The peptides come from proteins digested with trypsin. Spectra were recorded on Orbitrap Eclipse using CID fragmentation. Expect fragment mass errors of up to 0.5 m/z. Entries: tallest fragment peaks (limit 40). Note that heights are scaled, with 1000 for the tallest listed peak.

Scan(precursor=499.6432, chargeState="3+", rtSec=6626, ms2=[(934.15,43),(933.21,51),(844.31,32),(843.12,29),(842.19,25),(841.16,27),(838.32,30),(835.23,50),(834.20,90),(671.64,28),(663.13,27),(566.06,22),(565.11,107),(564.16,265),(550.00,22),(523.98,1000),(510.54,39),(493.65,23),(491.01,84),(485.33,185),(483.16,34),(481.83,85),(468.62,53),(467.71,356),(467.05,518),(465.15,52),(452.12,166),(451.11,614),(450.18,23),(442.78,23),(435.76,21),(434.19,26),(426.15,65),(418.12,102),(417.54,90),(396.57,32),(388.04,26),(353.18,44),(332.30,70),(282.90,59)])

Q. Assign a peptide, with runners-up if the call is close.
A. [+304.2071]-ATLDEVLK[+304.2071]
Confidence in the match: 0.98

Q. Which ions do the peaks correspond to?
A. b4++ 353.18; y4++ 396.57; b5++ 418.12; y1-NH3 434.19; y1 451.11; y1 iso1 452.12; b6++ 467.05; y6++ 510.54; b7++ 523.98; y2 564.16; y2 iso1 565.11; y3 663.13; b5 834.20; b5 iso1 835.23; b6 933.21

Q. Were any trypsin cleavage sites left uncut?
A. No site was missed.

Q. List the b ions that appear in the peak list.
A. b4, b5, b6 and b7.

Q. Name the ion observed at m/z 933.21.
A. The peak at m/z 933.21 belongs to b6, i.e. the first 6 residues (ATLDEV), charge 1+.

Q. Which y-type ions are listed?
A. y1, y2, y3, y4 and y6.